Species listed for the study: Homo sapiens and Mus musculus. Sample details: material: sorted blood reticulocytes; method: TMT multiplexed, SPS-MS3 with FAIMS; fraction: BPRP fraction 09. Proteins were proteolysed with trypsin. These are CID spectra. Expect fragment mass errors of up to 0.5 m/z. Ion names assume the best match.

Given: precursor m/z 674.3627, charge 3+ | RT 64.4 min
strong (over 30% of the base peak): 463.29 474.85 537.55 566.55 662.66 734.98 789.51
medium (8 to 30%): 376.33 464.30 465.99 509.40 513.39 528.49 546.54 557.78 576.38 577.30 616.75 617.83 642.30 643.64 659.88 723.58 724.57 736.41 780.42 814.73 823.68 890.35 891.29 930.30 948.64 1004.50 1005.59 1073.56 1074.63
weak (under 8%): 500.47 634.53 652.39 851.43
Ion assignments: y1 = 376.33 | y2 = 463.29 | y3 = 576.38 | y4 = 736.41 | y5 = 851.43 | y6 = 948.64 | y6²⁺ = 474.85 | y7²⁺ = 509.40 | y8²⁺ = 566.55 | y9²⁺ = 616.75 | b3 = 513.39 | b4 = 642.30 | b5 = 789.51 | b7 = 1004.50 | b8 = 1073.56 | b8²⁺ = 537.55 | b10²⁺ = 643.64 | b11²⁺ = 723.58 | b13²⁺ = 823.68 | y7-H2O²⁺ = 500.47 | b8-H2O²⁺ = 528.49 | b10-H2O²⁺ = 634.53 | y2 13C = 464.30 | y3 13C = 577.30 | b8 13C = 1074.63
Matches:
* (tmt)-ALVEFTNS(-h2o)PDC(cam)LSK(tmt), 0.85
PTMs: a TMT 6/10/11-plex tag on the N-terminus, dehydration on S8, carbamidomethylation on C11 and a TMT 6/10/11-plex tag on K14
Calculated monoisotopic mass: 2020.0705 Da
Matched intensity: 70%
Backbone bonds with an ion: 11 of 13
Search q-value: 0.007
Residues the ladder does not order: A1-V3